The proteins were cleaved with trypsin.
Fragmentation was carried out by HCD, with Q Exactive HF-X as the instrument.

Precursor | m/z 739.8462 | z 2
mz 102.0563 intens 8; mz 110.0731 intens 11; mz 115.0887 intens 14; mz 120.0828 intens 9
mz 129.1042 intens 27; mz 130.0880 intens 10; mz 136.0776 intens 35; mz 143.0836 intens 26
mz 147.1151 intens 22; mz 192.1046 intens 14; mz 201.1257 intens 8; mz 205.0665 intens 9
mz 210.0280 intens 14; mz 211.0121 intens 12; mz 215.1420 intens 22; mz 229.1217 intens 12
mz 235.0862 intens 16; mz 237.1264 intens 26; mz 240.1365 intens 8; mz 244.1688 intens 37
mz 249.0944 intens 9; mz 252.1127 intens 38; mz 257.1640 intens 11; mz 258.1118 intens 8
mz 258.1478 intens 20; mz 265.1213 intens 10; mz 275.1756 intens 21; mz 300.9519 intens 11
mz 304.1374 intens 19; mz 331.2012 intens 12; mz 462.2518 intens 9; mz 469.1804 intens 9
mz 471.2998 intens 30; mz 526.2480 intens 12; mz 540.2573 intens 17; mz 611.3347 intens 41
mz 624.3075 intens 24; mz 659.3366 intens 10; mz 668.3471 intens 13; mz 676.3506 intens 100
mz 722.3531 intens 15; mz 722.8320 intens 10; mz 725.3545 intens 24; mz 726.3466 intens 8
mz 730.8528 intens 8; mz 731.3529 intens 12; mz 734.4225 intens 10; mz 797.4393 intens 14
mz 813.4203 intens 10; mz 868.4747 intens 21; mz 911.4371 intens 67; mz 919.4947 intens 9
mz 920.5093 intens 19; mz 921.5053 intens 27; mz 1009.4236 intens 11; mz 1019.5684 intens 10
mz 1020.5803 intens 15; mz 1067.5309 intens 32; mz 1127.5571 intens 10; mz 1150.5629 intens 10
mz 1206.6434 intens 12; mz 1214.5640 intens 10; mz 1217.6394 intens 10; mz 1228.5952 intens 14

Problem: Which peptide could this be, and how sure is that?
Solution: YTM[Oxidation]GVWTGYEQK (prob. 99%)

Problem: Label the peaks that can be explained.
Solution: imm. E (102.0563); y1-H2O (129.1042); y1-NH3 (130.0880); imm. Y (136.0776); y1 (147.1151); a2 (237.1264); y2-H2O (257.1640); y2-NH3 (258.1478); b2 (265.1213); y2 (275.1756); int(M[Oxidation]GV) (304.1374); b4 (469.1804); y5 (624.3075); y6 (725.3545); y7 (911.4371); y9 (1067.5309); y10-CH4SO (1150.5629); y10 (1214.5640)

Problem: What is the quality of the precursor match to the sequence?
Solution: The error is +15.6 ppm, given a calculated m/z of 739.8347.

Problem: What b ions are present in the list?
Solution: b2 and b4.

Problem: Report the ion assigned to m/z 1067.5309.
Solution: The identity of the m/z 1067.5309 peak is y9: the last 9 residues (GVWTGYEQK), charge 1+.

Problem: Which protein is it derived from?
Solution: Putative peptidoglycan glycosyltransferase (Penicillin-binding protein) (BTBSAS_210019, A0A2X0QIQ3, Brochothrix thermosphacta), residues 617 to 628; number of other genes with the same peptide: 1.